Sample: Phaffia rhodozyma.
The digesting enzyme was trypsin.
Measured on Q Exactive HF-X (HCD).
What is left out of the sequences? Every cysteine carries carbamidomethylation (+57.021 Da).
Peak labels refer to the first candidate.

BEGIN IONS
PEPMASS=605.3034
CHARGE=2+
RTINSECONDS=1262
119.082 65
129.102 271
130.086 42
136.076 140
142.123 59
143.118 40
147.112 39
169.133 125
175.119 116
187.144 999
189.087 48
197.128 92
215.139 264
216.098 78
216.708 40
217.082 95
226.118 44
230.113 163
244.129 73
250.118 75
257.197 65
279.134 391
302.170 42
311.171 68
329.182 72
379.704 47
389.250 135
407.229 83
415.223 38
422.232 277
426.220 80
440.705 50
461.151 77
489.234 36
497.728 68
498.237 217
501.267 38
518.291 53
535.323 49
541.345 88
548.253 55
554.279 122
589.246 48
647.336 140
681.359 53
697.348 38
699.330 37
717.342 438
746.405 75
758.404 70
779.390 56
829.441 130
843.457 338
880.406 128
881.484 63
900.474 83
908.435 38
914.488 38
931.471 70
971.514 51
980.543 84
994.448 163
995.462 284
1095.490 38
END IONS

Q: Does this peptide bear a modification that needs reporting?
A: No, none to report.

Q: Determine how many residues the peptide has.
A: 10 residues long.

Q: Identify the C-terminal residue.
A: Y, tyrosine.

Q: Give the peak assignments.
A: 187.14 a2+, 279.13 y2+, 995.46 y8+, 215.14 b2+, 498.24 y8++, 136.08 immonium Y, 197.13 b2-H2O+, 407.23 y3+, 461.15 internal-SEED, 931.47 b8+, 779.39 y6+, 518.29 y4-NH3+, 535.32 y4+, 302.17 b3+, 501.27 internal-EDKK, 908.44 y7+, 489.23 y8-H2O++

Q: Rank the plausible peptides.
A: TLSEEDKKPY
Est. probability: 99%